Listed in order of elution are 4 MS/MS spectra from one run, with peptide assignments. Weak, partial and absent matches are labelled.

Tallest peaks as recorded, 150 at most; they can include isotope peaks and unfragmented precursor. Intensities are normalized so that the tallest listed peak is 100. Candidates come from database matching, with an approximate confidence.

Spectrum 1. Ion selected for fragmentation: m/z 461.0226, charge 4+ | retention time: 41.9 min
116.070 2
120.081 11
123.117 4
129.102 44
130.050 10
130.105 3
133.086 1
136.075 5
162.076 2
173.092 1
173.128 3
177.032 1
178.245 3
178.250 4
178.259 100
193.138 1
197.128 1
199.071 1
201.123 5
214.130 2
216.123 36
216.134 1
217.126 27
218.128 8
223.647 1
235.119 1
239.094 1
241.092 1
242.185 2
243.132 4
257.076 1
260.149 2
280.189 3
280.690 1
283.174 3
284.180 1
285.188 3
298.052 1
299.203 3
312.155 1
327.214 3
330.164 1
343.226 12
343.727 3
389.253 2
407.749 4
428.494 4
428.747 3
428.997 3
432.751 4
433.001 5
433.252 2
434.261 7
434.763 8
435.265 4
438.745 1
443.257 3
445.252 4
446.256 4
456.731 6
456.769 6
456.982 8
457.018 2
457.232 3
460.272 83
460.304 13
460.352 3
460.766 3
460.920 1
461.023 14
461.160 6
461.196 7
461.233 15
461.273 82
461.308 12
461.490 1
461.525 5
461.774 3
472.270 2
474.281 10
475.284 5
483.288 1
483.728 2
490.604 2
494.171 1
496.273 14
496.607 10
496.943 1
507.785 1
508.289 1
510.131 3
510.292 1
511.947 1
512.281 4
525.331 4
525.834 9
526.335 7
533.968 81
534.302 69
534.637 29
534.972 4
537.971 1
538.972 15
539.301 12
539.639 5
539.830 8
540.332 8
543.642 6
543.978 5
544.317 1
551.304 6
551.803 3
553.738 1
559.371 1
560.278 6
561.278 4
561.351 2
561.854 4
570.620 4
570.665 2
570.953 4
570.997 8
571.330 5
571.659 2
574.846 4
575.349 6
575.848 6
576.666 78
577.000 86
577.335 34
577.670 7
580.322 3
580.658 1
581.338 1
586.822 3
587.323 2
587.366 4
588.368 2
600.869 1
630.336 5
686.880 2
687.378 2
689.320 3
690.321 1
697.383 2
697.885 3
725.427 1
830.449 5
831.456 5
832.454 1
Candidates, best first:
- LKARISASAEELRQRL	near certain
Molecular formula: C78H141N27O24
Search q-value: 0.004
Explained peaks:
| m/z | ion |
|---|---|
| 343.23 | y5++ |
| 407.75 | y6++ |
| 472.27 | y7++ |
| 507.79 | y8++ |
| 551.30 | y9++ |
| 586.82 | y10++ |
| 630.34 | y11++ |
| 686.88 | y12++ |
| 510.29 | y13+++ |
| 533.97 | y14+++ |
| 576.67 | y15+++ |
| 432.75 | y15++++ |
| 242.19 | b2 |
| 570.67 | b15+++ |
| 456.77 | parent-NH3++++ |
| 461.02 | parent++++ |
| 343.73 | y5++ 13C |
| 433.00 | y15++++ 13C |
| 433.25 | y15++++ 13C2 |
| 457.02 | parent-NH3++++ 13C |
| 508.29 | y8++ 13C |
| 534.30 | y14+++ 13C |
| 534.64 | y14+++ 13C2 |
| 534.97 | y14+++ 13C3 |
| 551.80 | y9++ 13C |
| 577.00 | y15+++ 13C |
| 577.34 | y15+++ 13C2 |
| 577.67 | y15+++ 13C3 |
| 587.32 | y10++ 13C |
| 687.38 | y12++ 13C |

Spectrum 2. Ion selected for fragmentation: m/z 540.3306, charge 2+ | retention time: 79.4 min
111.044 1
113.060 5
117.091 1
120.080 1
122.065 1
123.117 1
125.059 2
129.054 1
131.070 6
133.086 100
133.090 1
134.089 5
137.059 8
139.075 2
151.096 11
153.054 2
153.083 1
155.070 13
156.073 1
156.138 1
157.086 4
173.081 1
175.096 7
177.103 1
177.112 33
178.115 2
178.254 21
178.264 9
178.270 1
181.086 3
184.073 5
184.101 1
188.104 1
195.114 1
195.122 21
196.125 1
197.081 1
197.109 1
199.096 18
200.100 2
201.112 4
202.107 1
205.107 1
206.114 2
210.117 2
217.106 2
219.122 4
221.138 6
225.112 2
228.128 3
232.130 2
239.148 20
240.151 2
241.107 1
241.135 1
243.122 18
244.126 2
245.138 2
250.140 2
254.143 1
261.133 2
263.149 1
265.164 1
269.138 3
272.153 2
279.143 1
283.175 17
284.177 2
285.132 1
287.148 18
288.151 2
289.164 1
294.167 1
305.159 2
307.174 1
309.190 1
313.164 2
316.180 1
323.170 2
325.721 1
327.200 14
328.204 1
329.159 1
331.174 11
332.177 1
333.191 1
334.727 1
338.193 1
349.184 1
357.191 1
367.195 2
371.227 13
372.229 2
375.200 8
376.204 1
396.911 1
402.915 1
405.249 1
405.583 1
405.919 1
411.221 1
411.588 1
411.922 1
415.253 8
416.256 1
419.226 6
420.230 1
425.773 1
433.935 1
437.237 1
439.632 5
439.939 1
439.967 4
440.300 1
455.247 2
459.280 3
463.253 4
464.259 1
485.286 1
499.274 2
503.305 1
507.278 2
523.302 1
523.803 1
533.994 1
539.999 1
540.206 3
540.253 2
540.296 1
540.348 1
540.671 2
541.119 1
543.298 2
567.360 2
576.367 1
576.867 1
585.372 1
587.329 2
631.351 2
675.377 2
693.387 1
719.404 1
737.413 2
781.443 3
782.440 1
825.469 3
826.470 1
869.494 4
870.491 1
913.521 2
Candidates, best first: no peptide assigned

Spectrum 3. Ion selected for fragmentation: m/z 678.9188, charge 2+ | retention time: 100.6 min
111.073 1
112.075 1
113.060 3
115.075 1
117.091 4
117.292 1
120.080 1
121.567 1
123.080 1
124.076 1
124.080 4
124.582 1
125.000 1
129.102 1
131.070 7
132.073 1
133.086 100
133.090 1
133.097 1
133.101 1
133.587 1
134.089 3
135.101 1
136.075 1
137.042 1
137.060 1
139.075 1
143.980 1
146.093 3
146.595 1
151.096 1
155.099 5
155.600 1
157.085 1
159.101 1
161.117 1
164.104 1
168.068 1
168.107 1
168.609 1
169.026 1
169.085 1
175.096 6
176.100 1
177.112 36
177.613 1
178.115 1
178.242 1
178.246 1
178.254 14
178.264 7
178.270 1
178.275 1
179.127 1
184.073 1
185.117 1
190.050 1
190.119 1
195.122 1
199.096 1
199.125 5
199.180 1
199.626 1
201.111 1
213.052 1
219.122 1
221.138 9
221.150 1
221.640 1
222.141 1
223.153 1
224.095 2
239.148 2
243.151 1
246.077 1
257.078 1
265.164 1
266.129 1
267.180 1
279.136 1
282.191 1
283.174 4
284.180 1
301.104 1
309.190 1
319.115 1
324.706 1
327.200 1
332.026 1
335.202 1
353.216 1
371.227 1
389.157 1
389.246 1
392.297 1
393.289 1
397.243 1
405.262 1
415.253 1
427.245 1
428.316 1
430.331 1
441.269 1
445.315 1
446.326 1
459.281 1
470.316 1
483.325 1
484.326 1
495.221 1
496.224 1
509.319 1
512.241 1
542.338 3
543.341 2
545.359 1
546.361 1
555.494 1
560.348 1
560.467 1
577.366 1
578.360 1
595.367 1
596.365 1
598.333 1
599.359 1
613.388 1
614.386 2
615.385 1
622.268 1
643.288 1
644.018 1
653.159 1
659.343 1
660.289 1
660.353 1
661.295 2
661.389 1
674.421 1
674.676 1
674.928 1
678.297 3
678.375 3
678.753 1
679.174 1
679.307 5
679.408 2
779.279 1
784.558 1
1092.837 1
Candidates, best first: no peptide assigned

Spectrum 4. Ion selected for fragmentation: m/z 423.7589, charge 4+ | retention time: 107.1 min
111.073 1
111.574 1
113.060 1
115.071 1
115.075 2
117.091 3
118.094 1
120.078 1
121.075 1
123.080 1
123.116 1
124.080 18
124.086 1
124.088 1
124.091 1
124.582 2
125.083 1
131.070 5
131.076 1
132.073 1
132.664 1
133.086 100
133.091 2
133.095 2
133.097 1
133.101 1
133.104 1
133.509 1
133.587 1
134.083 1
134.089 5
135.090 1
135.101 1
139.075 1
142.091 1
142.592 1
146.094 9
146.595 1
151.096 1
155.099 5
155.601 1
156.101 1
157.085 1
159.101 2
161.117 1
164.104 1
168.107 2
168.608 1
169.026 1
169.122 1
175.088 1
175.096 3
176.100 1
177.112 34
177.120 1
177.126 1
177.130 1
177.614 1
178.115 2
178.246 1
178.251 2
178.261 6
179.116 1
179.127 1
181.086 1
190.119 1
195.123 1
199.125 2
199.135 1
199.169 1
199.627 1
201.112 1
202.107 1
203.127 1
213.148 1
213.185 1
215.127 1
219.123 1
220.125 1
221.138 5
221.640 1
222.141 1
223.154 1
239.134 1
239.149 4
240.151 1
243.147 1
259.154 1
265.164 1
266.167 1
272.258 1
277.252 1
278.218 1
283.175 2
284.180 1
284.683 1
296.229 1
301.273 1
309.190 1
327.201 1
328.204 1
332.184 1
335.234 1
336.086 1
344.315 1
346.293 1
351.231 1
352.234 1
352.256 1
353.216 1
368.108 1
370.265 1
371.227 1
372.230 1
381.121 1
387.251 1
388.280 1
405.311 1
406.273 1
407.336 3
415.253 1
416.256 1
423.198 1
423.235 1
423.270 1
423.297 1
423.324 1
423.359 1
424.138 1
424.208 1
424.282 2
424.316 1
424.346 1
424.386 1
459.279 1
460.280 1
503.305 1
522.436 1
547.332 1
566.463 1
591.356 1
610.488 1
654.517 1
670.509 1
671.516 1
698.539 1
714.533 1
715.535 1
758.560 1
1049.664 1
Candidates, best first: not identified

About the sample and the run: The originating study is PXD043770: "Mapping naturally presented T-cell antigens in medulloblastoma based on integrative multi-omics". The sample is from Homo sapiens. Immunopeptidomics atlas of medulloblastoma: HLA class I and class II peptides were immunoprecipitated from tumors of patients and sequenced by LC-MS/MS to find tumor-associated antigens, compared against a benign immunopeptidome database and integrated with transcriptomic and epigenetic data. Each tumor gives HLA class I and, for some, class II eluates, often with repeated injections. Sample details: material: brain tumor tissue; clinical group: medulloblastoma; extract: HLA class II immunoprecipitation (Tü39 and L243). Prep note: protease digestion skipped. Spectra from Orbitrap Fusion Lumos, fragmentation method HCD.